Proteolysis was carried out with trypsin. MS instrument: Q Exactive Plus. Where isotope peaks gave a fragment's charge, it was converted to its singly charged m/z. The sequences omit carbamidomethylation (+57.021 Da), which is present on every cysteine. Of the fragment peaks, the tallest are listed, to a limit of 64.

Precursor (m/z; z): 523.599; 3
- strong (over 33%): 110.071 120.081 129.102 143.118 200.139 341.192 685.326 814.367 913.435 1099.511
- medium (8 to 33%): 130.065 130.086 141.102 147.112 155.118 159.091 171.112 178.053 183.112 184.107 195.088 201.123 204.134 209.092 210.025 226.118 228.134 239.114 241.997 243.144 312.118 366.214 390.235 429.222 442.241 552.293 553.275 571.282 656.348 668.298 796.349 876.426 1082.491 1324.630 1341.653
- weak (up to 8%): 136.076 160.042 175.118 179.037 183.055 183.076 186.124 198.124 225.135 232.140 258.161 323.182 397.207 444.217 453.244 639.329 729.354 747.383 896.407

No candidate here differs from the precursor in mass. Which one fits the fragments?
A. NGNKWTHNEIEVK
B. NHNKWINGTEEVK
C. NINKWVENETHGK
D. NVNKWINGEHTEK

The answer is C. b and y ions matched: 1 for A, 2 for B, 12 for C and 2 for D.

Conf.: high
Assignments: 110.071 [H immonium], 129.102 [y1-H2O], 130.086 [y1-NH3], 147.112 [y1], 159.091 [W immonium], 186.124 [y2-H2O], 195.088 [internal HG], 200.139 [a2], 204.134 [y2], 228.134 [b2], 239.114 [internal TH], 243.144 [internal NK], 323.182 [y3-H2O], 341.192 [y3], 429.222 [internal NKW], 442.241 [y4], 453.244 [b4-NH3], 553.275 [y5-H2O], 571.282 [y5], 639.329 [b5-NH3], 656.348 [b5], 668.298 [y6-NH3], 685.326 [y6], 796.349 [y7-H2O], 814.367 [y7], 896.407 [y8-NH3], 913.435 [y8], 1082.491 [y9-NH3], 1099.511 [y9], 1324.630 [y11-NH3], 1341.653 [y11]